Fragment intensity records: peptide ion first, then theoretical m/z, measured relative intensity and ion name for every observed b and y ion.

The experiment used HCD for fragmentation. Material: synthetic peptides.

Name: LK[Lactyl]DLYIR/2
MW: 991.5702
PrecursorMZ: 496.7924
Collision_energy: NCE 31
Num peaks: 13
175.119 31 y1
288.203 6 y2
314.207 13 b2
409.737 1 b6^2
429.234 17 b3
440.250 8 y6^2
451.266 12 y3
542.318 1 b4
564.350 32 y4
679.377 100 y5
705.382 2 b5
818.466 1 b6
879.493 44 y6

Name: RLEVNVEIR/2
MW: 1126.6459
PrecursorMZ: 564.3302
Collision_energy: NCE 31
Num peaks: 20
175.119 44 y1
270.192 3 b2
288.203 100 y2
306.677 2 b5^2
315.682 1 y5^2
365.216 3 y6^2
399.235 9 b3
417.246 4 y3
420.732 3 b7^2
486.280 1 y8^2
498.303 6 b4
516.314 2 y4
612.346 12 b5
630.357 2 y5
711.415 8 b6
729.425 8 y6
840.457 63 b7
858.468 10 y7
953.541 9 b8
971.552 11 y8

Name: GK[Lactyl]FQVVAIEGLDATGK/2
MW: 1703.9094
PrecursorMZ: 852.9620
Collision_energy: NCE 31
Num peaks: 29
147.113 13 y1
204.134 12 y2
258.145 100 b2
376.219 27 y4
395.701 1 y8^2
405.213 35 b3
452.243 1 y9^2
458.269 1 b8^2
491.246 20 y5
533.272 11 b4
537.295 8 y11^2
604.330 8 y6
632.340 21 b5
661.352 26 y7
665.356 1 b12^2
731.409 7 b6
790.394 27 y8
824.451 1 y15^2
903.478 26 y9
915.530 4 b8
974.515 37 y10
1044.572 3 b9
1073.584 54 y11
1172.652 19 y12
1214.678 1 b11
1300.711 6 y13
1329.705 1 b12
1447.779 6 y14
1501.790 1 b14

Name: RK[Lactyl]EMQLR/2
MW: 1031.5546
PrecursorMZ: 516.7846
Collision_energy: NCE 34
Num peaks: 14
175.119 100 y1
288.203 8 y2
309.157 4 b4^2
357.224 6 b2
373.187 7 b5^2
416.262 2 y3
438.734 2 y6^2
486.267 35 b3
547.302 23 y4
617.308 33 b4
676.345 21 y5
745.366 60 b5
858.450 31 b6
876.461 45 y6

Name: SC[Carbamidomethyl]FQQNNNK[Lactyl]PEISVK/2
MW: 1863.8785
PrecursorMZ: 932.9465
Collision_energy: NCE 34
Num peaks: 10
147.113 29 y1
246.181 14 y2
333.213 46 y3
446.297 7 y4
672.393 100 y6
872.509 15 y7
986.552 8 y8
1100.595 9 y9
1214.638 15 y10
1342.696 9 y11

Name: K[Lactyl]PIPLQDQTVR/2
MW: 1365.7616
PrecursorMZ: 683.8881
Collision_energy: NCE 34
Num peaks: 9
175.119 100 y1
274.187 10 y2
298.176 97 b2
411.260 22 b3
430.235 4 y7^2
583.830 25 y10^2
749.456 5 b6
864.483 10 b7
1166.653 38 y10

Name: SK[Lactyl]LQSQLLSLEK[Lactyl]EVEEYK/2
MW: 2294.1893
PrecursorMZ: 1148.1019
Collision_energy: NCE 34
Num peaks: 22
147.113 9 y1
288.155 100 b2
310.176 22 y2
401.239 51 b3
439.219 11 y3
529.298 11 b4
568.261 25 y4
616.330 7 b5
667.330 21 y5
744.389 3 b6
796.372 16 y6
840.441 2 y13^2
857.473 6 b7
970.557 2 b8
996.488 21 y7
1125.531 16 y8
1238.615 11 y9
1325.647 32 y10
1438.731 16 y11
1551.815 10 y12
1679.874 3 y13
1766.906 7 y14

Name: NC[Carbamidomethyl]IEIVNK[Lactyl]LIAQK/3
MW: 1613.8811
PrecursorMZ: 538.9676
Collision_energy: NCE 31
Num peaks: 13
147.113 77 y1
275.171 27 y2
286.692 2 y5^2
346.208 86 y3
386.750 8 y6^2
388.165 1 b3
443.771 10 y7^2
459.293 100 y4
572.377 58 y5
734.895 1 b12^2
772.493 20 y6
886.536 32 y7
985.604 1 y8

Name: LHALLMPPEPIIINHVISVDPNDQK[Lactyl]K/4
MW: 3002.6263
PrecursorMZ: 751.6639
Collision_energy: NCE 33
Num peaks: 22
147.113 17 y1
251.150 16 b2
322.187 23 b3
347.229 12 y2
388.728 10 b7^2
401.209 11 y6^2
435.271 24 b4
475.287 6 y3
548.355 54 b5
590.314 9 y4
679.396 100 b6
704.357 6 y5
783.400 4 y13^2
801.410 84 y6
896.484 9 y15^2
916.437 15 y7
1001.552 24 y17^2
1002.544 26 b9
1102.537 24 y9
1215.622 31 y10
1314.690 9 y11
1451.749 5 y12

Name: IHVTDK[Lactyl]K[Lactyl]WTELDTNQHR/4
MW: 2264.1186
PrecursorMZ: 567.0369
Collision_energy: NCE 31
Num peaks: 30
175.119 100 y1
251.150 31 b2
256.141 1 b6^3
312.178 9 y2
328.167 5 y5^2
350.219 22 b3
385.681 1 y6^2
440.236 13 y3
442.223 24 y7^2
451.266 6 b4
483.766 4 b7^2
506.744 7 y8^2
554.279 6 y4
557.268 35 y9^2
566.293 16 b5
609.304 2 b14^3
627.330 6 b9^2
639.310 1 y14^3
650.307 40 y10^2
655.327 24 y5
766.409 21 b6
770.354 20 y6
850.424 1 y12^2
856.430 2 b13^2
883.438 13 y7
966.525 17 b7
977.481 16 b15^2
1012.481 11 y8
1113.528 4 y9
1299.608 2 y10

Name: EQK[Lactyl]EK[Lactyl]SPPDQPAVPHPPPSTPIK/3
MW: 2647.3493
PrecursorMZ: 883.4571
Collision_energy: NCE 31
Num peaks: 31
147.113 6 y1
258.108 5 b2
260.197 1 y2
357.250 9 y3
370.221 1 y7^2
418.747 1 y8^2
458.225 11 b3
458.297 1 y4
535.803 10 y10^2
545.329 6 y5
585.338 4 y11^2
587.267 1 b4
642.382 2 y6
669.382 12 y13^2
733.412 3 y14^2
787.383 1 b5
836.488 48 y8
838.412 5 b14^2
839.452 12 y16^2
874.415 13 b6
887.978 100 y17^2
931.494 16 y18^2
973.547 1 y9
1031.552 6 y19^2
1070.599 24 y10
1096.073 5 y20^2
1169.668 1 y11
1183.548 1 b9
1337.758 10 y13
1677.896 3 y16
1774.949 1 y17